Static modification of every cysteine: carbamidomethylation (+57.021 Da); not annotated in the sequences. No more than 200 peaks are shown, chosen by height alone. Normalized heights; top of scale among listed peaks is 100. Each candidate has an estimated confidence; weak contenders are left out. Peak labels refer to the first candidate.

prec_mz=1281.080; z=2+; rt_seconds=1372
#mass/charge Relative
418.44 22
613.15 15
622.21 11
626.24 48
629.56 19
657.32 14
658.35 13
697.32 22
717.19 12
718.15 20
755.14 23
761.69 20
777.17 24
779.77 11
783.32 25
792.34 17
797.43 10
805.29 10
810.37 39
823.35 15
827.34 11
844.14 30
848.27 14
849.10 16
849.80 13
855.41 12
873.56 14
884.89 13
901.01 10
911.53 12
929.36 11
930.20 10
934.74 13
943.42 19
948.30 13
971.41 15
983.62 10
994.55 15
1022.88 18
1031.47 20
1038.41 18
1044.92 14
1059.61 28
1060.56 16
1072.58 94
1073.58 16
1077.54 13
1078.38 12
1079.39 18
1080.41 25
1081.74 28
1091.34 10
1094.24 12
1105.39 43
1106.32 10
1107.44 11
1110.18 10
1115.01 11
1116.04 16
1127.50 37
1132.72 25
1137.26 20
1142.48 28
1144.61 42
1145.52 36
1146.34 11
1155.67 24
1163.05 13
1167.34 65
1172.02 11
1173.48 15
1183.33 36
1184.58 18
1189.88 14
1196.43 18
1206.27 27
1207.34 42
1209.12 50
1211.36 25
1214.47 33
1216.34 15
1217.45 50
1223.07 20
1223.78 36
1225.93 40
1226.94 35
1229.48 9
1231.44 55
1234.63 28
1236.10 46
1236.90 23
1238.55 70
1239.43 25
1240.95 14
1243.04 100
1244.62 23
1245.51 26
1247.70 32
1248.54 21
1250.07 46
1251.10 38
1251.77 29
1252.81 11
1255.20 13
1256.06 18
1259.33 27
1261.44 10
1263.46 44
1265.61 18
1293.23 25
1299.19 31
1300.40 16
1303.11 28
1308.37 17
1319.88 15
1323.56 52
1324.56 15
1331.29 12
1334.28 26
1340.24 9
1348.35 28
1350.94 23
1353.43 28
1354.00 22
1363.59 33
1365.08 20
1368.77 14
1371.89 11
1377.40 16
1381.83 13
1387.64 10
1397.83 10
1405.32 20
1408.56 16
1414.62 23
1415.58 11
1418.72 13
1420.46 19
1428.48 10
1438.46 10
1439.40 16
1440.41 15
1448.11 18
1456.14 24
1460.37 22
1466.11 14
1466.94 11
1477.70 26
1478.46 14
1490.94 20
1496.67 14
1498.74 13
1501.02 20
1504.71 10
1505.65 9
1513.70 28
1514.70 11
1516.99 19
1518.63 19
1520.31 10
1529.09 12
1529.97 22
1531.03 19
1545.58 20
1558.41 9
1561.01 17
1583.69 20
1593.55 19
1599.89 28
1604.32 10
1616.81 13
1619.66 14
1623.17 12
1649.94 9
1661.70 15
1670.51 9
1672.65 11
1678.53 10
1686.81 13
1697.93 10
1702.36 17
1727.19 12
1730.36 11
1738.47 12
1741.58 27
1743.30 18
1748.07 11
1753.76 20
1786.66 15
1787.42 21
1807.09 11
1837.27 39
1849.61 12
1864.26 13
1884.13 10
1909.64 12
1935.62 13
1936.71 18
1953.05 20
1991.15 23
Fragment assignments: [(1072.58, "b20 2+"), (1238.55, "y11"), (1167.34, "y21 2+"), (1323.56, "b13"), (626.24, "b6"), (810.37, "y8"), (1353.43, "y12"), (1239.43, "y11 isotope"), (697.32, "b7"), (418.44, "y4"), (1324.56, "b13 isotope"), (855.41, "a9"), (1107.44, "y10"), (1678.53, "y15")]
Peptide: AVGRLEAVSHTSDMHCGYGDSPSK (very likely)
Mods: only the fixed ones
Elemental formula: C105H165N33O38S2
Calculated mass: 2560.1435 Da
Share of listed intensity explained: 12%
Cleavages seen: 9 of 23
Protein match: Adenylyl cyclase-associated protein 1 (Cap1, P40124)
Location: 14-37
Order not fixed by the main ion series: A1-G3, R4-E6, V8-S9, H10-S12, H15-C16, G17-D20, S21-K24

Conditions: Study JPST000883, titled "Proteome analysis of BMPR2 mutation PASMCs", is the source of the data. The biological source of the sample is Mus musculus. Proteins were cut into peptides with trypsin. Mass spectrometer: Orbitrap Fusion ETD. Fragment m/z values are accurate only to about 0.5.